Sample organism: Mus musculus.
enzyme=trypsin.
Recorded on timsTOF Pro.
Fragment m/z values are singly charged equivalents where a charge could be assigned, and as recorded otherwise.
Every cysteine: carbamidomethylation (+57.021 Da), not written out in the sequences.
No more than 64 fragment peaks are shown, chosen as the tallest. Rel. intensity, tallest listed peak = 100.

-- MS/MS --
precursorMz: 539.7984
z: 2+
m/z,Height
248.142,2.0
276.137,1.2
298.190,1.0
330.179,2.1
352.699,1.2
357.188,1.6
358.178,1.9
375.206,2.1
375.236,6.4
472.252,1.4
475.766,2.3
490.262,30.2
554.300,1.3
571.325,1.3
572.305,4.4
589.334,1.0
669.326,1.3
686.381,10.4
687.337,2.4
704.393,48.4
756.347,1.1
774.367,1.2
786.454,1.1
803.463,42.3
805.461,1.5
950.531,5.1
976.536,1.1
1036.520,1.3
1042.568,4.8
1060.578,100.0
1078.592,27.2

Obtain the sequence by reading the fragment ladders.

With m/z 539.7984 and charge 2+, the precursor has a neutral mass of 1077.582 Da.

The y series goes from the C-terminus, and its starting value is water plus a proton (19.018):
y 375.236: +356.218 = a stretch that the mass alone does not identify
y 490.262: +115.026 = D
y 704.393: +214.131 = a gap that fits L/I + T (order open)
y 803.463: +99.070 = V
y 950.531: +147.068 = F
Taking the last y ion from MH+ leaves 128.06 = Q

Start at 1.007 (a proton) and follow the b series from the N-terminus:
b2 276.137: +275.130 = a gap that fits F + Q, or K + M(+15.99) (order open)
b3 375.206: +99.069 = V
b 589.334: +214.128 = a gap that fits L/I + T (order open)

From these steps alone: QFV[214.128 Da]D[356.218 Da].

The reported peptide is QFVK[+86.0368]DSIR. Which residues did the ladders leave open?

Gap 214.128 -> K[+86.0368] (214.132)
Gap 356.218 -> SIR (356.217)
Calculated mass 1077.582 Da; observed 1077.582 Da.

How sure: fairly high
Peak identities: 375.24 (y3), 490.26 (y4), 704.39 (y5), 352.70 (y5++), 803.46 (y6), 950.53 (y7), 475.77 (y7++), 276.14 (b2), 375.21 (b3), 589.33 (b4), 472.25 (y4-H2O), 686.38 (y5-H2O), 357.19 (b3-H2O), 358.18 (b3-NH3), 571.33 (b4-H2O), 572.31 (b4-NH3), 687.34 (b5-NH3), 774.37 (b6-NH3), 248.14 (a2), 1078.59 (p)